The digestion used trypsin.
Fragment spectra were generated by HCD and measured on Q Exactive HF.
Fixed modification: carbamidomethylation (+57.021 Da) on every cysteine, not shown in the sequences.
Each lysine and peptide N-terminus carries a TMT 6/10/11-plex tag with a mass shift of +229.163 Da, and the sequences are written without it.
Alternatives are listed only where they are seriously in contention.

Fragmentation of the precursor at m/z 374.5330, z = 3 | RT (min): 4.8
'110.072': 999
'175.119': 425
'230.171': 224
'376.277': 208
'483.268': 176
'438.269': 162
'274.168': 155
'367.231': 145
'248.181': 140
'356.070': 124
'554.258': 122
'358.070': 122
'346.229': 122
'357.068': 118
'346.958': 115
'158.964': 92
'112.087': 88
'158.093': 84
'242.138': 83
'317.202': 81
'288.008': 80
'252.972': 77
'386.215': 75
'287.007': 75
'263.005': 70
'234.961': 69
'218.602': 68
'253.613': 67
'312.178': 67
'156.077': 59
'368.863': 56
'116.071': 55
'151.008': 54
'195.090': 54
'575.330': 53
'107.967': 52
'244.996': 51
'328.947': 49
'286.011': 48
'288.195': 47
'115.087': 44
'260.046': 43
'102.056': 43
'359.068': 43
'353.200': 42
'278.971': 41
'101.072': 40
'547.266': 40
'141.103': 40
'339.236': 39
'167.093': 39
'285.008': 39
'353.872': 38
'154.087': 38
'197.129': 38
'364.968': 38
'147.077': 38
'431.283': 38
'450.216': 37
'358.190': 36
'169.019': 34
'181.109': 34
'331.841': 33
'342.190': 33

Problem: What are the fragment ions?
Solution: 110.072: immonium H, 112.087: immonium R-NH3, 158.093: y1-NH3+, 175.119: y1+, 230.171: whole tag, 339.236: a1+, 353.200: p-CH4SO+++, 367.231: b1+, 368.863: p-NH3+++, 386.215: y4-CH4SO+, 438.269: b2+, 450.216: y4+, 483.268: y5-CH4SO+, 547.266: y5+, 575.330: b3+

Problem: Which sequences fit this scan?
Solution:
  HAHPAGM[Oxidation]R (fairly high, 95%)

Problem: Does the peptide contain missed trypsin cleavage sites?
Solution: No missed sites.

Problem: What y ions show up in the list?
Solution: y1, y4 and y5.

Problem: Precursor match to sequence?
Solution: We calculate m/z 374.5327, so the error is +0.8 ppm.